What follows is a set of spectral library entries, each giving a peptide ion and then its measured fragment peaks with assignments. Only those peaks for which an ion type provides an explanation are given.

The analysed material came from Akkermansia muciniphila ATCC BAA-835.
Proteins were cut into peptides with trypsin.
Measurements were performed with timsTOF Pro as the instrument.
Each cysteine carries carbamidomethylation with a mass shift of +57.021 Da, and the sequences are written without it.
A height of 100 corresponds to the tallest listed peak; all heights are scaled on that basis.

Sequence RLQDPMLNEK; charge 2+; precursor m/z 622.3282
390.197 2 y3
513.277 9 b4
610.329 1 b5
613.315 2 precursor-H2O²⁺
713.374 1 a6
731.373 5 y6
741.369 5 b6
826.458 2 a7
854.453 4 b7
968.494 2 b8
1097.540 2 b9
1243.651 100 precursor
Estimated confidence: secure, 99%

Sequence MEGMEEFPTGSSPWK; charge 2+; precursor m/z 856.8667
233.095 2 a2
261.092 5 b2
290.111 1 a3
318.111 8 b3
430.241 3 y3
449.152 3 b4
517.273 5 y4
560.174 3 b5-H2O
578.194 7 b5
689.226 2 b6-H2O
707.230 9 b6
762.367 4 y7
791.342 3 y14²⁺
826.310 3 a7
836.277 2 b7-H2O
854.295 7 b7
1006.489 6 y9
1264.577 3 y11
1452.643 5 y13
1712.725 100 precursor
Estimated confidence: secure, 99%

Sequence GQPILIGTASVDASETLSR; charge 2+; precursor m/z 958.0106
262.152 1 y2
283.138 2 b3
324.227 4 int PIL
368.226 1 a4
396.222 5 b4
437.312 2 int PILI
476.276 2 y4
491.299 1 b5-H2O
492.277 3 b5-NH3
509.306 21 b5
594.395 3 a6
622.391 33 b6
662.384 1 b7-NH3
679.410 7 b7
692.361 3 y6
763.389 5 y7
780.457 8 b8
833.491 2 b9-H2O
851.491 8 b9
856.450 2 y17-H2O²⁺
878.418 6 y8
949.003 3 precursor-H2O²⁺
977.488 3 y9
1037.596 1 b11
1064.519 5 y10
1135.552 4 y11
1293.631 5 y13
1406.694 1 y14
1519.794 2 y15
1711.926 5 y17-H2O
1729.927 42 y17
1915.009 100 precursor
Estimated confidence: secure, 99%